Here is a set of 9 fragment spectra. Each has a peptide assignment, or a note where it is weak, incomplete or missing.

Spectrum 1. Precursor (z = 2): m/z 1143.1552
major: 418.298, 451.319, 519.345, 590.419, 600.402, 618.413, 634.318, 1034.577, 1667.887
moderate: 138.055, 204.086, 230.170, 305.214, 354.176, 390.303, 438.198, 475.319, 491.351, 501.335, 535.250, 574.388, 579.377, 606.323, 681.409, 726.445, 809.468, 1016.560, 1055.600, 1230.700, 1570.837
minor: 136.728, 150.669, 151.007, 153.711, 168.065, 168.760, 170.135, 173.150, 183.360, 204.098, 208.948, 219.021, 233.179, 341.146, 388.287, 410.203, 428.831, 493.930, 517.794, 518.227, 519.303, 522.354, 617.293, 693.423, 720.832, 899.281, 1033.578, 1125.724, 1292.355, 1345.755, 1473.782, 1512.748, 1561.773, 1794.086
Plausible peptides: {"[TMTpro]-LTVPPENPVPQQTEK[TMTpro]": "high, 99%"}
Mods: a TMTpro tag on the N-terminus and a TMTpro tag on K15 | Calculated monoisotopic mass: 2284.2924 Da | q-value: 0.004 | Protein's organism: Mus musculus | Observed mass: 2284.296 Da
Peak annotations:
451.319,y1+
681.409,y3+
809.468,y4+
1034.577,y6+
1230.700,y8+
1473.782,y10+
1570.837,y11+
1667.887,y12+
418.298,b1+
519.345,b2+
618.413,b3+
1055.600,b7+
1016.560,y6-H2O+
501.335,b2-H2O+
600.402,b3-H2O+
390.303,a1+
491.351,a2+
590.419,a3+
341.146,internal PEN
354.176,internal PQQ
438.198,internal PPEN
535.250,internal PPENP
634.318,internal PPENPV
305.214,tag ion

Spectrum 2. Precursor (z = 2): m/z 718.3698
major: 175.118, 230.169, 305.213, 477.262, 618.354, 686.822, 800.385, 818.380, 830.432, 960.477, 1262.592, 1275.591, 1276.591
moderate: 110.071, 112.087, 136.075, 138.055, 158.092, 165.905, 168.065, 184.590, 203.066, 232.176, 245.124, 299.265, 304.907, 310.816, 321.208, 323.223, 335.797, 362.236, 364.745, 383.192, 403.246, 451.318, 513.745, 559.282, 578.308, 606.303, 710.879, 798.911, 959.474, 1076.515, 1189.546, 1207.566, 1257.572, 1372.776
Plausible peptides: {"[TMTpro]-GDEPDVASVSR": "medium, 70%", "none of these": "very low, 30%"}
Observed mass: 1434.725 Da
Peak annotations:
175.118,y1+
618.354,y6+
830.432,y8+
959.474,y9+
362.236,b1+
477.262,b2+
606.303,b3+
818.380,b5+
158.092,y1-NH3+
245.124,y2-NH3+
578.308,a3+
383.192,internal PDVA
112.087,R-NH3 immonium
305.213,tag ion

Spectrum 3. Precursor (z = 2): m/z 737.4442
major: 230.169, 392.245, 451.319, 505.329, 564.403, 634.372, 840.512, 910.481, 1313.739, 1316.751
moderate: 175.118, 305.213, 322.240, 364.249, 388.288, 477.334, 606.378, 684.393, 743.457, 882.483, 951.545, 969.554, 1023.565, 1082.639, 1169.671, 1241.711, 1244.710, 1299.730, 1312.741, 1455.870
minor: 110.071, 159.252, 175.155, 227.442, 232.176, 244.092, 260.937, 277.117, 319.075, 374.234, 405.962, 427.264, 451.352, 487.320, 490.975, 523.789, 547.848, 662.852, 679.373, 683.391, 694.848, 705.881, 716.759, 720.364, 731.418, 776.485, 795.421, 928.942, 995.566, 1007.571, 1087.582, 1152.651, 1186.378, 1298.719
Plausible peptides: {"[TMTpro]-SLEEFIK[TMTpro]": "low, 55%", "none of these": "low, 45%"}
Observed mass: 1472.874 Da
Peak annotations:
451.319,y1+
564.403,y2+
840.512,y4+
969.554,y5+
1082.639,y6+
392.245,b1+
505.329,b2+
634.372,b3+
910.481,b5+
1023.565,b6+
951.545,y5-H2O+
487.320,b2-H2O+
364.249,a1+
477.334,a2+
606.378,a3+
882.483,a5+
995.566,a6+
277.117,internal EF
305.213,tag ion

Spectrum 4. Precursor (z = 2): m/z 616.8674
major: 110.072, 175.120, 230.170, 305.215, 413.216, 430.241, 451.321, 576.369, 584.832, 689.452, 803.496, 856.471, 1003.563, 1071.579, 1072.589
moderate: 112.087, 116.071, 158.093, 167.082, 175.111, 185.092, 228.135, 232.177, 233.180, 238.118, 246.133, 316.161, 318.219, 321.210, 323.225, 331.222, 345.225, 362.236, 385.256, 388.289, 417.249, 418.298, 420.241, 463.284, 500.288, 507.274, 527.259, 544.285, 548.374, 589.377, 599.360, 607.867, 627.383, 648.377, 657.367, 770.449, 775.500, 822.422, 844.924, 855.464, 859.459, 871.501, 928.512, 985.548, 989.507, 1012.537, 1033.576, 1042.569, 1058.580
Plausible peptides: {"[TMTpro]-GTLLNPSAR": "fairly high, 95%"}
Mods: a TMTpro tag on the N-terminus | Calculated monoisotopic mass: 1231.7209 Da | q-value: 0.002 | Protein's organism: Mus musculus | Observed mass: 1231.720 Da
Peak annotations:
175.120,y1+
430.241,y4+
544.285,y5+
657.367,y6+
770.449,y7+
871.501,y8+
362.236,b1+
463.284,b2+
576.369,b3+
689.452,b4+
803.496,b5+
158.093,y1-NH3+
316.161,y3-NH3+
413.216,y4-NH3+
527.259,y5-NH3+
548.374,a3+
775.500,a5+
607.867,parent-H2O++
112.087,R-NH3 immonium
305.215,tag ion

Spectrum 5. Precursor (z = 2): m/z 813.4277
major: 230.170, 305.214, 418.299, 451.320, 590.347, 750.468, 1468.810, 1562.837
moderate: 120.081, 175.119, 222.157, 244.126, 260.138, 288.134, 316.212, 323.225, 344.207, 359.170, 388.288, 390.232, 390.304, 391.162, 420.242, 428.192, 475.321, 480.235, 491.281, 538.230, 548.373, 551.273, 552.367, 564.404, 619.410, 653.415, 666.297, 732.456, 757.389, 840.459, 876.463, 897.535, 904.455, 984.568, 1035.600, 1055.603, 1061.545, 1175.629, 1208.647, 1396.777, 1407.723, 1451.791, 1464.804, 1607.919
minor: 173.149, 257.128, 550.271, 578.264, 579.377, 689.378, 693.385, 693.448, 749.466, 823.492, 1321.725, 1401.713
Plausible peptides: unidentified
Observed mass: 1624.841 Da

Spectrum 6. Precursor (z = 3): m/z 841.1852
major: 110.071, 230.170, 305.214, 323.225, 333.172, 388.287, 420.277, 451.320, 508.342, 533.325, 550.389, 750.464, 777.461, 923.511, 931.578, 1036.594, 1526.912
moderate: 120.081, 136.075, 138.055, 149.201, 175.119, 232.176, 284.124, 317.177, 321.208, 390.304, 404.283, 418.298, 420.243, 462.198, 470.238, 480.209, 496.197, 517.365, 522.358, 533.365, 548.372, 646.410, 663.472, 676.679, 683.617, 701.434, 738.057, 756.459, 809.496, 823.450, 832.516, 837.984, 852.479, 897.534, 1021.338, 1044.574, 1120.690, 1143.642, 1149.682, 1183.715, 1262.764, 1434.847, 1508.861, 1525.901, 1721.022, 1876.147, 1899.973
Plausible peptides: {"[TMTpro]-LDLPPEK[TMTpro]PLTSSLAK[TMTpro]": "fairly high, 85%", "none of these": "very low, 15%"}
Mods: a TMTpro tag on the N-terminus, a TMTpro tag on K7 and a TMTpro tag on K15 | Calculated monoisotopic mass: 2520.5349 Da | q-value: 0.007 | Protein's organism: Mus musculus | Observed mass: 2520.534 Da
Peak annotations:
451.320,y1+
522.358,y2+
1120.690,y8+
1876.147,y12+
418.298,b1+
533.325,b2+
646.410,b3+
701.434,b7++
832.516,y10-H2O++
390.304,a1+
756.459,internal PPEK[TMTpro]
305.214,tag ion

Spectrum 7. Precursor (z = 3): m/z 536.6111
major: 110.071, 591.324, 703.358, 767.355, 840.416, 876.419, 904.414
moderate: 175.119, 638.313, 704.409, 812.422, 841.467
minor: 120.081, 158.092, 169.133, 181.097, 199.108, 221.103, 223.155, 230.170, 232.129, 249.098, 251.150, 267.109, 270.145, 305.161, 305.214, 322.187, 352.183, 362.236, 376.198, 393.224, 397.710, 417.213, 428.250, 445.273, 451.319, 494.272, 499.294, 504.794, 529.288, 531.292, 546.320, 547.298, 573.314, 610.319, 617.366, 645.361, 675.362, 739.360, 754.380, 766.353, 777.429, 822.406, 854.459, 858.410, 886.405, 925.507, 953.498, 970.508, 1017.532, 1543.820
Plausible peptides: {"[TMTpro]-GM[Oxidation]EEHIPTAFR": "high, 99%"}
Mods: a TMTpro tag on the N-terminus and oxidation on M2 | Calculated monoisotopic mass: 1606.8098 Da | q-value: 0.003 | Protein's organism: Mus musculus | Observed mass: 1606.811 Da
Peak annotations:
175.119,y1+
322.187,y2+
393.224,y3+
494.272,y4+
591.324,y5+
704.409,y6+
841.467,y7+
970.508,y8+
362.236,b1+
638.313,b3+
767.355,b4+
904.414,b5+
158.092,y1-NH3+
305.161,y2-NH3+
376.198,y3-NH3+
573.314,y5-H2O+
445.273,b2-CH4SO+
703.358,b4-CH4SO+
840.416,b5-CH4SO+
886.405,b5-H2O+
953.498,b6-CH4SO+
610.319,a3+
739.360,a4+
876.419,a5+
181.097,internal PT-H2O
199.108,internal PT
223.155,internal HI-CO
249.098,internal EH-H2O
251.150,internal HI
267.109,internal EH
270.145,internal PTA
417.213,internal PTAF
110.071,H immonium
120.081,F immonium
305.214,tag ion

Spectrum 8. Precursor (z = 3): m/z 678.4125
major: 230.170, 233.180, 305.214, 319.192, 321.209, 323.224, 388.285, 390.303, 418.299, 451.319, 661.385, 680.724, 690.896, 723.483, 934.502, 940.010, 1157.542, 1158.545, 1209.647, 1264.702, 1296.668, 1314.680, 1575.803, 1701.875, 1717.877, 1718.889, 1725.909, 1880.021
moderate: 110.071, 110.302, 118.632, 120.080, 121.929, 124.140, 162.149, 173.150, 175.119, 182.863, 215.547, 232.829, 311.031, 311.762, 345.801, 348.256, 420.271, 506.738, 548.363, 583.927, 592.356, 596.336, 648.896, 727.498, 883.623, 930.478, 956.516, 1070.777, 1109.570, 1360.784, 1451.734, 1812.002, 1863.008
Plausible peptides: none found
Observed mass: 2032.216 Da

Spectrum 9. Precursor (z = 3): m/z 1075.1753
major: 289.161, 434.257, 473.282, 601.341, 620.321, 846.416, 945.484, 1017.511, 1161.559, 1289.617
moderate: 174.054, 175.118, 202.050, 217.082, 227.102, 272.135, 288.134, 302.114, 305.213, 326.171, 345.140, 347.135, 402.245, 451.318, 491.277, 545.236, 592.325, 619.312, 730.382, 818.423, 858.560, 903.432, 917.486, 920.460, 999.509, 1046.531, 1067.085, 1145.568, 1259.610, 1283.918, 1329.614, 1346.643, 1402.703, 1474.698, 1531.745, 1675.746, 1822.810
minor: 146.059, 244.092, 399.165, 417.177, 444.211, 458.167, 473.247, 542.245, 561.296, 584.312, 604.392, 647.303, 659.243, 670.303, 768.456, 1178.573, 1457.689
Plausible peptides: no reliable match
Observed mass: 3222.504 Da

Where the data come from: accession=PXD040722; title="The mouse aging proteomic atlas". The sample under study is from Mus musculus. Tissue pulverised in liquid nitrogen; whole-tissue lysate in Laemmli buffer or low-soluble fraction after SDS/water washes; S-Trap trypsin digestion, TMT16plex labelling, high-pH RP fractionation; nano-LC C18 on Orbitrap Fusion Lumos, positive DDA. Cleaved with trypsin. Analysis was carried out on Orbitrap Fusion Lumos.